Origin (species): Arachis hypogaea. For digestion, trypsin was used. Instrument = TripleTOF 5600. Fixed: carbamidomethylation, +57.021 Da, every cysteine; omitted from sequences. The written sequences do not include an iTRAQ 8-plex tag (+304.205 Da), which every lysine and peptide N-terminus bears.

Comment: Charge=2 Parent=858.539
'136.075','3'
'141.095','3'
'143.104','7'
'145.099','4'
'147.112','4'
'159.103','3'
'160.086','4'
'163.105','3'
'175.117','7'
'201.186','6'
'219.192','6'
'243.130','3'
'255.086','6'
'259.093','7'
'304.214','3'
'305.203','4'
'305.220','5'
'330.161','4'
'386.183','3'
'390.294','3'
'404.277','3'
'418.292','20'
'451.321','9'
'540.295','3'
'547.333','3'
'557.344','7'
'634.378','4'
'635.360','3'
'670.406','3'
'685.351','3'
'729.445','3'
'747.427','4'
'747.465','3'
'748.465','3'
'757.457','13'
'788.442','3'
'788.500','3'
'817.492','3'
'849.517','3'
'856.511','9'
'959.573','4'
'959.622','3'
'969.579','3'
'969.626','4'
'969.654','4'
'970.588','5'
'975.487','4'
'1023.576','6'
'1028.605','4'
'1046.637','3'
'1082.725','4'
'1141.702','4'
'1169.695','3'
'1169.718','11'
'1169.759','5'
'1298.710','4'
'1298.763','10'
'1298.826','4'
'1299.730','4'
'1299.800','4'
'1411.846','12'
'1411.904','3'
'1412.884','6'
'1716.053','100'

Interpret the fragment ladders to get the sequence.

Neutral precursor mass: 1715.063 Da, from m/z 858.539 at charge 2+.

y ions, from the C-terminus, starting at water plus a proton (19.018):
y1 175.117: +156.099 = R
y? 557.344: +382.227 = unidentified residues
y? 757.457: +200.113 = maybe L/I + S, or T + V; order not shown
y? 856.511: +99.054 = V
y? 1169.718: +313.207 = unidentified residues
y? 1298.763: +129.045 = E
Step from the final y ion to the whole peptide (MH+): 417.31 = L/I with the terminal +304.21

b ions read from the N-terminal end; the starting point is a proton (1.007):
b1 418.292: +417.285 = L/I with the terminal +304.21
b2 547.333: +129.041 = E
b3 634.378: +87.045 = S
b4 747.465: +113.087 = L/I
b6 959.622: +212.157 = maybe L/I + V; order not shown
b7 1046.637: +87.015 = S

The complement of y 856.511 lies 113.10 from b 747.465: L/I
The complement of y 557.344 lies 113.10 from b 1046.637: L/I

Partial sequence: LESLLVSL(382.227 Da)R. L stands for leucine or isoleucine, which have the same mass.

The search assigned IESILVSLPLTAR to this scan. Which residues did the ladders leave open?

- PLTA: calculated 382.222, observed 382.227
Total: 1715.050 Da calculated, 1715.063 Da from the precursor.

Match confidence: firm
Peak identities: y1+ at 175.117, y5+ at 557.344, y7+ at 757.457, y8+ at 856.511, y9+ at 969.626, y11+ at 1169.718, y12+ at 1298.763, b1+ at 418.292, b2+ at 547.333, b3+ at 634.378, b4+ at 747.465, b6+ at 959.622, b7+ at 1046.637, b4-H2O+ at 729.445, b8-H2O+ at 1141.702, a1+ at 390.294, precursor-H2O++ at 849.517, precursor+ at 1716.053